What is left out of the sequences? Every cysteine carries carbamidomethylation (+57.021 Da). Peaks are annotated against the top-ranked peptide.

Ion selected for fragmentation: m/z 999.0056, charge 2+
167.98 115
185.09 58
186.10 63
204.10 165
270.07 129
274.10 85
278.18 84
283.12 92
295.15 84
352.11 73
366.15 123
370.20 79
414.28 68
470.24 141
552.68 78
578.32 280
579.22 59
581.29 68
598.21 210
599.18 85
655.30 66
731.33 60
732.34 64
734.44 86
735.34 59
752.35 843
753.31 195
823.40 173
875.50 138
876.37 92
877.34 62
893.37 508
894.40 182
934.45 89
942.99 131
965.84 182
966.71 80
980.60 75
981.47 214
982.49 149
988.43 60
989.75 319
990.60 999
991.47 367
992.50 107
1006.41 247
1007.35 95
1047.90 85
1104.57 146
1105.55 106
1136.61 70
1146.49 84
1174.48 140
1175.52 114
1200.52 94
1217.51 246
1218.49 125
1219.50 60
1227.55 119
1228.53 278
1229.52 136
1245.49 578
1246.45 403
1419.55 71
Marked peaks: y2 +DK(+8) = 270.07, y4 +SI = 470.24, y5 +Q = 598.21, y6 +G = 655.30, y7 +P = 752.35, y8 +A = 823.40, y9 +A = 894.40, y10 +P = 991.47, y11 +L = 1104.57, y14 +AED = 1419.55, b2 +QR(+10) = 295.15, b5 +PAD = 578.32, b8 +AED = 893.37, b9 +L = 1006.41, b11 +PA = 1174.48, b12 +A = 1245.49, y3-NH3 = 366.15, y5-NH3 = 581.29, y7-H2O = 734.44, b2-NH3 = 278.18, b9-H2O = 988.43, b12-H2O = 1227.55, b12-NH3 = 1228.53, a11 = 1146.49, precursor-H2O²⁺ = 989.75, b5 13C = 579.22, y5 13C = 599.18, y7 13C = 753.31, y10 13C = 992.50, b9 13C = 1007.35, y11 13C = 1105.55, b11 13C = 1175.52, b12-NH3 13C = 1229.52, b12 13C = 1246.45
Sequence: QR(+10)PADAEDLPAAPGQSIDK(+8)
Chance of being right: 0.99
Could also be: none close
Molecular formula: C71[13C]12H135N19[15N]6O31; Calculated mass: 1995.9981 Da; Precursor mass error: -0.7 ppm; Intensity explained: 63%; Backbone bonds with an ion: 11 of 18

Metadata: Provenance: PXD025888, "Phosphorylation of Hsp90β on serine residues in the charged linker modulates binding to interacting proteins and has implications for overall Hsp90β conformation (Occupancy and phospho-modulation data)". The sample was taken from Homo sapiens. Analysis was carried out on Orbitrap Fusion. MS2 resolution: low (0.5 m/z tolerance).